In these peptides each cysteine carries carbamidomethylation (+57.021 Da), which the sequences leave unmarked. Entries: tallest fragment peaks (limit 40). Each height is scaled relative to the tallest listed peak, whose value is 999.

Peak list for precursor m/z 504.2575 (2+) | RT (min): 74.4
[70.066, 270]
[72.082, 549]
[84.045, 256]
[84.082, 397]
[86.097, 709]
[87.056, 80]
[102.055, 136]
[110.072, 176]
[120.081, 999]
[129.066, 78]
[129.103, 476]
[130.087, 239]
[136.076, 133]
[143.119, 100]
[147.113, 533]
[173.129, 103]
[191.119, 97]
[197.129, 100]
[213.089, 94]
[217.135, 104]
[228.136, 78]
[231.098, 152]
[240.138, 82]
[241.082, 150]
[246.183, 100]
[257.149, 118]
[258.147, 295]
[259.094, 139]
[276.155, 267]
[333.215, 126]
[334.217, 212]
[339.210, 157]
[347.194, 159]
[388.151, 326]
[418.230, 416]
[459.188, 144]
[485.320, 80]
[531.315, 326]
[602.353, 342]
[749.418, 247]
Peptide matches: {"EEFALAAQ(deam)K": "99%"}
Modifications: deamidation on Q8; Formula: C45H70N10O16; Explained intensity: 70%; Cleavages seen: 7 of 8; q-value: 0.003; Protein's organism: Mus musculus; Neutral mass: 1006.500 Da
Peak labels:
| m/z | ion |
|---|---|
| 84.045 | immonium E-18 |
| 84.082 | immonium K-17 |
| 86.097 | immonium L/I |
| 102.055 | a1 |
| 120.081 | immonium F |
| 129.103 | y1-18 |
| 130.087 | y1-17 |
| 147.113 | y1 |
| 231.098 | a2 |
| 241.082 | b2-18 |
| 258.147 | y2-18 |
| 259.094 | b2 |
| 276.155 | y2 |
| 347.194 | y3 |
| 388.151 | b3-18 |
| 418.230 | y4 |
| 459.188 | b4-18 |
| 531.315 | y5 |
| 602.353 | y6 |
| 749.418 | y7 |

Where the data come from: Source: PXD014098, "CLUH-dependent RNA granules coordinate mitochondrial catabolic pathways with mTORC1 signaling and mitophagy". The biological source of the sample is Mus musculus. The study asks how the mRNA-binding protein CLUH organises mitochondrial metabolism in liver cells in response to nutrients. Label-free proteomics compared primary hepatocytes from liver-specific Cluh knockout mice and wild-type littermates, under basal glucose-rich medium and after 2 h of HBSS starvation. Conditions of this sample: material: primary hepatocytes; genotype: liver-specific Cluh knockout. The protein sample was treated with trypsin for digestion. Instrument: Q Exactive (fragmentation by HCD).